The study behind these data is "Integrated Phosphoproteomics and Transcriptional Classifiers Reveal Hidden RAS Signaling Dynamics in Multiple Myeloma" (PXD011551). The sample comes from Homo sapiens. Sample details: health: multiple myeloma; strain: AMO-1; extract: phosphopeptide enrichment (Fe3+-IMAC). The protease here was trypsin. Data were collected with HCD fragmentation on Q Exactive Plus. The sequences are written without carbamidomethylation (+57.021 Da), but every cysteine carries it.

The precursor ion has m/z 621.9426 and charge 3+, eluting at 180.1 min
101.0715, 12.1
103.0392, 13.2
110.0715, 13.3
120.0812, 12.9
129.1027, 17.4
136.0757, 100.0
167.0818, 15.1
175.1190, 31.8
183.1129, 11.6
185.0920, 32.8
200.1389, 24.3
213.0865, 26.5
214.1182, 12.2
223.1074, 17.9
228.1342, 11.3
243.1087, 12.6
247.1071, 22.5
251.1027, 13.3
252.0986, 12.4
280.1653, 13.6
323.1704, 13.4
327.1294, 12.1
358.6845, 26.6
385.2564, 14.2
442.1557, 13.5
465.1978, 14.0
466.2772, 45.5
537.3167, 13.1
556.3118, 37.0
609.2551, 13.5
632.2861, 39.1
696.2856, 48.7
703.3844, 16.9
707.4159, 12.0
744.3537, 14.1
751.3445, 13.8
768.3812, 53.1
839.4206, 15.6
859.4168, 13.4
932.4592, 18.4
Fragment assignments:
ion	m/z
imm(Y)	136.0757
y6	696.2856
y6-CH4SO	632.2861
y2-H2O	200.1389
a2	223.1074
y1-H2O	129.1027
b7-H3PO4	744.3537
b4	465.1978
y5	609.2551
y8-CH4SO	859.4168
b2	251.1027
Peptide candidates:
* YSVDPS[+79.9663]IVNISDEM[+15.9949]AK (prob. 90%)
Modified residues: phosphorylation on S6 and oxidation on M14 | Chemical formula: C76H123N18O32PS | Calculated monoisotopic mass: 1862.8009 Da | Precursor mass error: +2.7 ppm | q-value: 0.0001 | Measured neutral mass: 1862.806 Da | Order taken from the database: Y1-S2, V3-D4, P5-I10, D12-K16